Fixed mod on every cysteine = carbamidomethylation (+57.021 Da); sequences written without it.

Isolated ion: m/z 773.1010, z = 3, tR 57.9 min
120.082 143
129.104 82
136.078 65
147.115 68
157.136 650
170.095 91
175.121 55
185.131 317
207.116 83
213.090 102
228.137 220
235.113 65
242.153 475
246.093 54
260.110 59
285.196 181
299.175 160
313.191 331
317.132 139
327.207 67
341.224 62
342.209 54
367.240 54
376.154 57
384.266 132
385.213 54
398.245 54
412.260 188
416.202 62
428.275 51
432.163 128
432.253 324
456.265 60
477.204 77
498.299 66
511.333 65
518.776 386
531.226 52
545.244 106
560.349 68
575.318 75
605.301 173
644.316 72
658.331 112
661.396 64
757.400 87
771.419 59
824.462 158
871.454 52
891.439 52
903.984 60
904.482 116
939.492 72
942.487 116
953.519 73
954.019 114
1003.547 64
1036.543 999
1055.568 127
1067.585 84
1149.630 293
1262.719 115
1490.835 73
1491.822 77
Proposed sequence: ALGAVVCGVDLIIPDYTKPSTK
Reliability: 0.99
Modifications: only the fixed ones; Calculated monoisotopic mass: 2316.2399 Da; Precursor mass error: +17.8 ppm; Intensity explained: 80%; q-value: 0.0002; Source protein: Glutathione biosynthesis bifunctional protein GshAB (gshAB, A0AAW9KDN7); Species: Carnobacterium maltaromaticum; Observed mass: 2316.281 Da; Order taken from the database: A1-L2, C7-V9, P19-T21
Annotation: 1036.54 y9 | 157.14 a2 | 242.15 b3 | 518.78 y9^2 | 313.19 b4 | 432.25 y4 | 185.13 b2 | 1149.63 y10 | 228.14 int(GAV) | 412.26 b5 | 285.20 a4 | 605.30 int(PDYTK) | 824.46 y7 | 317.13 int(VCG) | 384.27 a5 | 432.16 int(CGVD) | 1055.57 b11 | 904.48 y16^2 M+1 | 942.49 b10 | 1262.72 y11 | 954.02 y17^2 M+1 | 213.09 int(PD) | 129.10 y1-H2O | 477.20 int(PDYT) | 575.32 y10^2 | 953.52 y17^2 | 1490.84 y13 | 939.49 y8 | 147.12 y1 | 560.35 y5 | 327.21 int(TKP) | 136.08 Imm-Y | 511.33 b6 | 661.40 y6 | 341.22 int(LGAV) | 416.20 int(VVCG) | 903.98 y16^2 | 260.11 int(VC) | 376.15 int(PDY) | 385.21 int(GVDL) | 342.21 int(DLI)

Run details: Recorded for this sample: material: bacterial cells; medium: meat simulation medium; time: exponential growth phase. For digestion, trypsin was used. Fragmentation: HCD; instrument: Q Exactive HF-X.